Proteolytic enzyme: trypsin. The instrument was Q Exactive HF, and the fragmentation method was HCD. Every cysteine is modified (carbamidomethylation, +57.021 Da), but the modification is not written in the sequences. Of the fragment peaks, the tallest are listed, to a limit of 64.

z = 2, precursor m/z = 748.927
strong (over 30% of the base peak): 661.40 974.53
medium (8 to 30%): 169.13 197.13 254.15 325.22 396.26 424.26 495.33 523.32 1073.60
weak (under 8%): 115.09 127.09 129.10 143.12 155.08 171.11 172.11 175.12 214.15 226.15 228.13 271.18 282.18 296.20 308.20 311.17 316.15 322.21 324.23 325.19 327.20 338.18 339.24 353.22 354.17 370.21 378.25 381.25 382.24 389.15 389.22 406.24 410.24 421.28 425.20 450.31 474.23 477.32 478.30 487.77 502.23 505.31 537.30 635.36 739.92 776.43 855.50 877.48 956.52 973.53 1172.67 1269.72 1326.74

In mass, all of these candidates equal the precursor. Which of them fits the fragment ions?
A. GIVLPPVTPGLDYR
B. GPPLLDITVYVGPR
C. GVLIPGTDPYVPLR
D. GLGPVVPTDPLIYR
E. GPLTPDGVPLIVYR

Answer: D
The number of matched b and y ions is 4 for A, 3 for B, 1 for C, 18 for D and 3 for E.

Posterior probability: 99%
Fragment matches:
974.53 y8
661.40 y5
254.15 int(GPV)
495.33 a6
1073.60 y9
197.13 int(PV)
523.32 b6
424.26 b5
396.26 a5
169.13 int(PV-CO)
505.31 b6-H2O
155.08 int(GP)
353.22 int(GPVV)
296.20 int(PVV)
487.77 y8^2+
739.92 parent-H2O^2+
406.24 b5-H2O
537.30 y9^2+
143.12 a2
1172.67 y10
175.12 y1
877.48 y7
171.11 b2
338.18 y2
127.09 int(GP-CO)
776.43 y6
228.13 b3
1269.72 y11
325.19 b4
635.36 y11^2+
956.52 y8-H2O
324.23 int(PLI)
1326.74 y12